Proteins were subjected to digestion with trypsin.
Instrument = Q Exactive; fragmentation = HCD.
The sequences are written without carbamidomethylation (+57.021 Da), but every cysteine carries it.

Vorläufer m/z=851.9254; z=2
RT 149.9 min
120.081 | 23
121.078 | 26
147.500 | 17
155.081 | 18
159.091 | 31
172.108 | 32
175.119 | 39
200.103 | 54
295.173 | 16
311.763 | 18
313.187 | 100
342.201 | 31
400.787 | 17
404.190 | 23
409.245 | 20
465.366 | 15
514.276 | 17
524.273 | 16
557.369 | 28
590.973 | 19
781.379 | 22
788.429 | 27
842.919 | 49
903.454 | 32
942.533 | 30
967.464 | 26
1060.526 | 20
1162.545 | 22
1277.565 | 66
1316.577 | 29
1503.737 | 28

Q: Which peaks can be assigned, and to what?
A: 172.108 [a2]; 175.119 [y1]; 200.103 [b2]; 295.173 [b3-H2O]; 313.187 [b3]; 342.201 [internal LID]; 404.190 [y3]; 409.245 [b4-NH3]; 524.273 [b5-NH3]; 788.429 [y7]; 842.919 [parent-H2O 2+]; 903.454 [y8]; 1162.545 [y10]; 1277.565 [y11]; 1503.737 [y13]

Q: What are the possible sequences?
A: QALIDQMDITGLNDR
Reliability: firm, 99%

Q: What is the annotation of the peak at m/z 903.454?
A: m/z 903.454 corresponds to y8, i.e. the last 8 residues (DITGLNDR), charge 1+.

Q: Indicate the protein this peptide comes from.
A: Uncharacterized protein (LOC112278039, A9RFQ6), residues 140 to 154.